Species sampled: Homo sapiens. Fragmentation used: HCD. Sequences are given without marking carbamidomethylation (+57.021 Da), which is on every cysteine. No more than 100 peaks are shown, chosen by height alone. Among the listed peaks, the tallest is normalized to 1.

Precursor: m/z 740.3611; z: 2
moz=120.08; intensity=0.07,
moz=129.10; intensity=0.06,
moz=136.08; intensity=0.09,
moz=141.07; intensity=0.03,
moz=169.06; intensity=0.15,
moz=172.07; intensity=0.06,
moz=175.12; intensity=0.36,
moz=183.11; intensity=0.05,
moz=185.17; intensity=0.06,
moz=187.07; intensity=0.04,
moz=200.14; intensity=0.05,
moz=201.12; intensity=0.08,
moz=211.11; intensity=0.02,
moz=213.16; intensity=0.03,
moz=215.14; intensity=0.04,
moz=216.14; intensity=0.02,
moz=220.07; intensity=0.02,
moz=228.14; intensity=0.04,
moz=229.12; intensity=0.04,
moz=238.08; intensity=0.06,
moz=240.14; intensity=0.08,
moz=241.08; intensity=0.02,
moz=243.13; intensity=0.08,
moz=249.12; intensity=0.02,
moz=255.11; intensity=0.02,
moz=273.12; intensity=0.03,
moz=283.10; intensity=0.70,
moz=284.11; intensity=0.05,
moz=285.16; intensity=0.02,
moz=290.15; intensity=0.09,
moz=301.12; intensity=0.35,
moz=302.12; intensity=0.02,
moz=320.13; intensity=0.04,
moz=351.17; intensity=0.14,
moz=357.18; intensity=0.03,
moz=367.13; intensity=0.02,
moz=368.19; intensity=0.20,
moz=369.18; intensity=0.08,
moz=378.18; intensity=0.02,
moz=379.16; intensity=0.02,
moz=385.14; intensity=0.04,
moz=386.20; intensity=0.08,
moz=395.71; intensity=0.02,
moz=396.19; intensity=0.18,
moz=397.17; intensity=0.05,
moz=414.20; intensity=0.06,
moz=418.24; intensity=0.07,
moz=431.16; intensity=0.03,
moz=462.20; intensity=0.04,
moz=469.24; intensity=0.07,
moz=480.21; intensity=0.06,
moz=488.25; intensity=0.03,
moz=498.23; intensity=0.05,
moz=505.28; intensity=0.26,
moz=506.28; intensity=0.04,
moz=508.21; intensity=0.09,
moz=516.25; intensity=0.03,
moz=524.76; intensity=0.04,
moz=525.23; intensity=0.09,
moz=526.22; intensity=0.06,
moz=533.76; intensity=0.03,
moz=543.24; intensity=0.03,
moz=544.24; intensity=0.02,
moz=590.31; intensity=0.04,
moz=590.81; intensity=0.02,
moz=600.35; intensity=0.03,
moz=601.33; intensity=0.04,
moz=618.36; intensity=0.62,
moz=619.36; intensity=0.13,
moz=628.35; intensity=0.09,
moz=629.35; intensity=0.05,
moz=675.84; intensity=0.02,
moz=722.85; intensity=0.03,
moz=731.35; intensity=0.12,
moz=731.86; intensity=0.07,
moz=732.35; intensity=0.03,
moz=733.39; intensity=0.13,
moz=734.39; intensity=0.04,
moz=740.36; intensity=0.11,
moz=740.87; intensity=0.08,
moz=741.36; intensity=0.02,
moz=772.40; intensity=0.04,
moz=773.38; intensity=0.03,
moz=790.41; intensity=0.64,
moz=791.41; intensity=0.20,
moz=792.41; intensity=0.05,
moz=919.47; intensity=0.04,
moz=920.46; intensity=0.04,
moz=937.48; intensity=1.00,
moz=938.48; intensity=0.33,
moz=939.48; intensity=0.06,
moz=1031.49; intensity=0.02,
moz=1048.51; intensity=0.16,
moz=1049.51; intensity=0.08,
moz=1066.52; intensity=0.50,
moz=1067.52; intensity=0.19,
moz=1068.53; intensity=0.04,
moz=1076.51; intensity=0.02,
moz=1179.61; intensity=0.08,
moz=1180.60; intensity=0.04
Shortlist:
1) EGNLEFGDISKDR [almost certain, 99%]
Elemental formula: C62H98N18O24
Monoisotopic mass: 1478.7001 Da
Precursor mass error: +5.1 ppm
Matched intensity: 82%
Cleavages seen: 12 of 12
Protein: Podocan (PODN, Q7Z5L7)
Location: 580-592
Species: Homo sapiens
Order not shown by the fragments: none
Fragment annotation:
937.48: y8
283.10: b3-H2O
790.41: y7
618.36: y5
1066.52: y9
175.12: y1
301.12: b3
938.48: y8 iso1
505.28: y4
791.41: y7 iso1
1067.52: y9 iso1
396.19: b4-H2O
1048.51: y9-H2O
169.06: b2-H2O
733.39: y6
619.36: y5 iso1
731.35: prec-H2O²⁺
740.36: prec²⁺
525.23: b5-H2O
290.15: y2
386.20: a4
1179.61: y10
201.12: int IS
243.13: int LE
1049.51: y9-H2O iso1
120.08: Imm-F
731.86: prec-H2O²⁺ iso1
418.24: y3
469.24: y8²⁺
172.07: int GN
939.48: y8 iso2
526.22: b5-NH3
414.20: b4
397.17: b4-NH3
183.11: int IS-H2O
200.14: int NL-CO
792.41: y7 iso2
228.14: int NL
920.46: y8-H2O iso1
506.28: y4 iso1
601.33: y5-NH3
590.31: y10²⁺
919.47: y8-H2O
187.07: b2
215.14: int LE-CO
524.76: y9-H2O²⁺
772.40: y7-H2O
734.39: y6 iso1
320.13: int FGD
229.12: int DI
1068.53: y9 iso2
773.38: y7-NH3
732.35: prec-H2O²⁺ iso2
357.18: int NLE
488.25: y4-NH3
543.24: b5
533.76: y9²⁺
600.35: y5-H2O
273.12: a3
216.14: int SK
302.12: b3 iso1
590.81: y10²⁺ iso1
285.16: int GNL
395.71: y7²⁺
675.84: y12²⁺